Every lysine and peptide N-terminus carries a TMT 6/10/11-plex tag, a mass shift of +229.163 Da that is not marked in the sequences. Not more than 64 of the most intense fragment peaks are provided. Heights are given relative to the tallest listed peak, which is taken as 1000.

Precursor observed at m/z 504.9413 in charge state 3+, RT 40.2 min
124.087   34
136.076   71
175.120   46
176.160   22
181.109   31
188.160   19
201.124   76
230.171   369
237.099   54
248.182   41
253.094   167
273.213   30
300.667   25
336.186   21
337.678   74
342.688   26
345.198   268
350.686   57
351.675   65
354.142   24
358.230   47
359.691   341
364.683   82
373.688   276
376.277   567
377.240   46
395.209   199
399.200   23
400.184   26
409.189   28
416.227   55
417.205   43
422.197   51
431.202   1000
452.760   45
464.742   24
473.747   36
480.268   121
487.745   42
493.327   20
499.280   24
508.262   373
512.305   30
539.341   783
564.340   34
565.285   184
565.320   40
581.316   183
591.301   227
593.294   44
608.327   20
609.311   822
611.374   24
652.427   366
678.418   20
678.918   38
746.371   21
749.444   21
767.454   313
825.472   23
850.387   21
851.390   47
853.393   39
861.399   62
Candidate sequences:
#1 DYTHDLYK | 0.99
Calculated mass: 1511.8026 Da
Precursor error: -0.3 ppm
Explained intensity: 75%
Bond coverage: 7 of 7
Measured neutral mass: 1511.802 Da
Order taken from the database: none
Annotated peaks: 376.277 y1+; 539.341 y2+; 652.427 y3+; 767.454 y4+; 452.760 y5++; 345.198 b1+; 508.262 b2+; 609.311 b3+; 746.371 b4+; 373.688 b4++; 861.399 b5+; 431.202 b5++; 487.745 b6++; 749.444 y4-H2O+; 591.301 b3-H2O+; 364.683 b4-H2O++; 422.197 b5-H2O++; 480.268 a2+; 581.316 a3+; 253.094 HD internal; 354.142 THD internal; 136.076 Imm-Y; 230.171 whole tag

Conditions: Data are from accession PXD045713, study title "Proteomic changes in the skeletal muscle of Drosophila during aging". Origin (species): Drosophila melanogaster. Sample details: run type: fraction series; strain: w1118; material: thorax (skeletal muscle), male; mixed conditions: age 1 week and 8 weeks; fraction: 12. Protease: trypsin. Run on Orbitrap Fusion, fragmented with HCD.